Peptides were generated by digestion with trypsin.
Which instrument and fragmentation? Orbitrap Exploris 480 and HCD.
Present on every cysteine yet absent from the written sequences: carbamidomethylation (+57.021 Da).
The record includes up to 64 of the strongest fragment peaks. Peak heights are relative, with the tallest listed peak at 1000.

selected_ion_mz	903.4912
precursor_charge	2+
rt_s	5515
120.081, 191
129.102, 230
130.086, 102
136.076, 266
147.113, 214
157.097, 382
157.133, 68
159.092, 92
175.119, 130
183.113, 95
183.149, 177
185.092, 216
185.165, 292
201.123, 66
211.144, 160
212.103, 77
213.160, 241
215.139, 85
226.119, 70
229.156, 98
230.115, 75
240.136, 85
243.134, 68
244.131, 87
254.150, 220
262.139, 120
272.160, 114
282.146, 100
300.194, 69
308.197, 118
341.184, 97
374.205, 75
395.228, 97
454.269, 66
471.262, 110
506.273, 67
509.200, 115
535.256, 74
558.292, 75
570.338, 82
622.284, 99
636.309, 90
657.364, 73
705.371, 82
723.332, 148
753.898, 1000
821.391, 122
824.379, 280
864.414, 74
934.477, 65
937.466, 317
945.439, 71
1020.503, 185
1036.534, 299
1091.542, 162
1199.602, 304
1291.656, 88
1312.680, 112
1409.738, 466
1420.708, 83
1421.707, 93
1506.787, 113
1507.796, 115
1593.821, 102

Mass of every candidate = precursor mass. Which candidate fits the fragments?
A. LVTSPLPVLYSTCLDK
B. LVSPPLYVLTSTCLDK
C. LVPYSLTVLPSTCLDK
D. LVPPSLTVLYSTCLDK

The answer is LVSPPLYVLTSTCLDK, option B. The counts of b and y ions that match are 7 for A, 17 for B, 7 for C and 9 for D.

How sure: 99%
Marked peaks: 147.113 [y1], 262.139 [y2], 535.256 [y4], 636.309 [y5], 723.332 [y6], 824.379 [y7], 937.466 [y8], 1036.534 [y9], 1199.602 [y10], 1312.680 [y11], 1409.738 [y12], 705.371 [y12++], 1506.787 [y13], 753.898 [y13++], 1593.821 [y14], 213.160 [b2], 300.194 [b3], 129.102 [y1-H2O], 130.086 [y1-NH3], 244.131 [y2-H2O], 185.165 [a2], 157.097 [internal-SP-CO], 183.149 [internal-PL-CO], 185.092 [internal-SP], 211.144 [internal-PL], 215.139 [internal-LT], 282.146 [internal-SPP], 308.197 [internal-PPL], 374.205 [internal-PLY], 395.228 [internal-SPPL], 471.262 [internal-PPLY], 136.076 [immonium Y], 1507.796 [y13 isotope]